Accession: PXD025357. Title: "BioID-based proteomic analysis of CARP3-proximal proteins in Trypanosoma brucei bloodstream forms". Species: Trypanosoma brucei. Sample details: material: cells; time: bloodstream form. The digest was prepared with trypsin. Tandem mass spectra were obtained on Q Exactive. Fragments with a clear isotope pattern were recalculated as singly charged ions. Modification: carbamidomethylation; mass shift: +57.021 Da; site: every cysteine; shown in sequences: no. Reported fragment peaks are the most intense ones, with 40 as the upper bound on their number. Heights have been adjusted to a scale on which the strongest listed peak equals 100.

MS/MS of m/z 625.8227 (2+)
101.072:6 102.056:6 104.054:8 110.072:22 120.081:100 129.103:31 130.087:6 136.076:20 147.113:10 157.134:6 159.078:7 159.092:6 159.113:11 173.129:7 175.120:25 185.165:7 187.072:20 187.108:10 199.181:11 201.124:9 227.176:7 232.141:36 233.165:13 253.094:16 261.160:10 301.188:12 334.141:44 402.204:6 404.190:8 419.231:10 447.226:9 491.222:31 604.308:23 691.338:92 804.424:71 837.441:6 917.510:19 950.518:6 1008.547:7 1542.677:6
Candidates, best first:
  GEFLLSISGDGR (confident, 99%)
Modifications: none
Chemical formula: C54H87N15O19
Monoisotopic mass: 1249.6303 Da
Explained intensity: 73%
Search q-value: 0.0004
Protein match: Dynein axonemal intermediate chain 4 (28H13.380, Q586W0)
Protein positions: 595-606
Protein's organism: Trypanosoma brucei
Fragment annotation: 175.12: y1, 232.14: y2, 404.19: y4, 491.22: y5, 604.31: y6, 691.34: y7, 804.42: y8, 917.51: y9, 187.07: b2, 334.14: b3, 447.23: b4, 159.08: a2, 419.23: a4, 173.13: int(LS-CO), 199.18: int(LL-CO), 201.12: int(LS), 227.18: int(LL), 233.17: int(FL-CO), 261.16: int(FL), 102.06: imm E, 120.08: imm F